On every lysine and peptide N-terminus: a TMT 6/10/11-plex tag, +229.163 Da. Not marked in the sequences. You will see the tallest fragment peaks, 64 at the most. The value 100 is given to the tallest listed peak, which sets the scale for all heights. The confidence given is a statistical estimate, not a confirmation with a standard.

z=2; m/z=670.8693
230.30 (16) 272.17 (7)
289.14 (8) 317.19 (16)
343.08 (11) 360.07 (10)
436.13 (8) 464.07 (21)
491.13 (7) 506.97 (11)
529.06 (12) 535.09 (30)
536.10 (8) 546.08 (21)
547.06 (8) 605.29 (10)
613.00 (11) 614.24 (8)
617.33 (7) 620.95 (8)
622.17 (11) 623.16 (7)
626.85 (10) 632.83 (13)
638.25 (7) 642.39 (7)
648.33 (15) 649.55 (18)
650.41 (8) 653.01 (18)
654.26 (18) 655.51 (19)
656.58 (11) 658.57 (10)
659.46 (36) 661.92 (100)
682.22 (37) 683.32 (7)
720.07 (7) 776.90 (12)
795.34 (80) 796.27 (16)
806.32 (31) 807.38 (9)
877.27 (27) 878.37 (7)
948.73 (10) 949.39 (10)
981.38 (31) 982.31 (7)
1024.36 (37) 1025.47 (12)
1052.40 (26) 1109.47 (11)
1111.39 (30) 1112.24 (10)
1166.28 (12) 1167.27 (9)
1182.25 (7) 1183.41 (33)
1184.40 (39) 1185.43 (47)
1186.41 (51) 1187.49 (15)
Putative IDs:
1) SFAFLWAGGR | 0.99
Mods: only the fixed ones; Elemental formula: C62[13C]4H94N15[15N]O14; Mass error: +0.0 ppm; Share of listed intensity explained: 55%; Bonds covered: 8 of 9; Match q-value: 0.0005; Protein match: Heterogeneous nuclear ribonucleoprotein U (HNRNPU, Q00839); Position in protein: 315-324; Taxon: Homo sapiens; Neutral mass: 1339.724 Da; Specificity: one end was not made by the enzyme; Residues whose order the peaks leave open: G9-R10
What each peak is:
* 289.14 = a1 or y3
* 317.19 = b1
* 343.08 = y4-NH3
* 360.07 = y4
* 436.13 = a2
* 464.07 = b2
* 529.06 = y5-NH3
* 535.09 = b3
* 536.10 = b3 M+1
* 546.08 = y5
* 547.06 = y5 M+1
* 654.26 = a4
* 659.46 = y6
* 661.92 = prec-H2O(2+)
* 682.22 = b4
* 683.32 = b4 M+1
* 795.34 = b5
* 796.27 = b5 M+1
* 806.32 = y7
* 807.38 = y7 M+1
* 877.27 = y8
* 878.37 = y8 M+1
* 981.38 = b6
* 982.31 = b6 M+1
* 1024.36 = y9
* 1025.47 = y9 M+1
* 1052.40 = b7
* 1109.47 = b8

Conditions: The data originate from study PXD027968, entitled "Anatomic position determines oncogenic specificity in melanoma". Source species: Homo sapiens. The study asks why CRKL amplification drives acral melanoma and identifies CRKL interaction partners by immunoprecipitation mass spectrometry. A melanoma cell line overexpressing V5-tagged CRKL was compared with one overexpressing untagged CRKL, with anti-V5 pull-downs in replicates combined into one TMT11-plex set. Recorded for this sample: strain: WM3918; material: melanoma cells; genotype: CRKL overexpression; extract: anti-V5 immunoprecipitation; multiplexed groups: V5-tagged CRKL bait (6 replicates) and untagged CRKL control (5 replicates). Digested with trypsin. MS/MS on Orbitrap Fusion Lumos, fragmentation by CID. The fragment scans are low resolution (about ±0.5 m/z).